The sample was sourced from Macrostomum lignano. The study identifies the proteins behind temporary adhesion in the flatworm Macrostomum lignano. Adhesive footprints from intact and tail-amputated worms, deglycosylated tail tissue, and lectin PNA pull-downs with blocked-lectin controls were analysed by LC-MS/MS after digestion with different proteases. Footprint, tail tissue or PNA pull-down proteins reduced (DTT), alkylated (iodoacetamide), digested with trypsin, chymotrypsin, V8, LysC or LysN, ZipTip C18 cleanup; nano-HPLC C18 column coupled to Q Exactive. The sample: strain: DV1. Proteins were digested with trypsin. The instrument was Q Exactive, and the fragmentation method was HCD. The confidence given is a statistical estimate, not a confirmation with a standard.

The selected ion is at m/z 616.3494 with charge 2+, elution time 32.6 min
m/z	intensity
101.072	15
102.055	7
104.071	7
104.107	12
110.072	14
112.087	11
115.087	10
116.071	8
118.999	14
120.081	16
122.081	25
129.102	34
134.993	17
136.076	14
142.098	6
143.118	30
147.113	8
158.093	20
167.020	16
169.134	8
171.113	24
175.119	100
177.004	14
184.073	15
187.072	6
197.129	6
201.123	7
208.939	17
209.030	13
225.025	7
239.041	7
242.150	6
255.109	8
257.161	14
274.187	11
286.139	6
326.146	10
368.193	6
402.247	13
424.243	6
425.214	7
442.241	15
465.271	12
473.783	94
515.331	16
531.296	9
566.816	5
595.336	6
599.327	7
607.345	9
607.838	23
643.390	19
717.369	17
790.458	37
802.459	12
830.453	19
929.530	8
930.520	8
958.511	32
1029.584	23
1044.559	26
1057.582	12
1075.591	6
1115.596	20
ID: VADRFQLQVR
Estimated confidence: 99%
Precursor error: +0.8 ppm
Cleavages seen: 9 of 9
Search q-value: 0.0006
Measured neutral mass: 1230.684 Da
Residues whose order the peaks leave open: none
What each peak is:
imm. Q	101.07
imm. R-NH3	112.09
imm. F	120.08
a(2)	143.12
y(1)-NH3	158.09
b(2)	171.11
y(1)	175.12
internal AD	187.07
internal QL	242.15
y(2)-NH3	257.16
y(2)	274.19
b(3)	286.14
y(3)	402.25
b(4)-NH3	425.21
b(4)	442.24
y(7)-NH3^2	465.27
y(7)^2	473.78
y(4)	515.33
y(8)^2	531.30
y(9)^2	566.82
prec-H2O^2	607.35
prec-NH3^2	607.84
y(5)	643.39
b(6)	717.37
y(6)	790.46
a(7)	802.46
b(7)	830.45
y(7)-NH3	929.53
a(8)	930.52
b(8)	958.51
a(9)	1029.58
y(8)-NH3	1044.56
b(9)	1057.58
y(9)-NH3	1115.60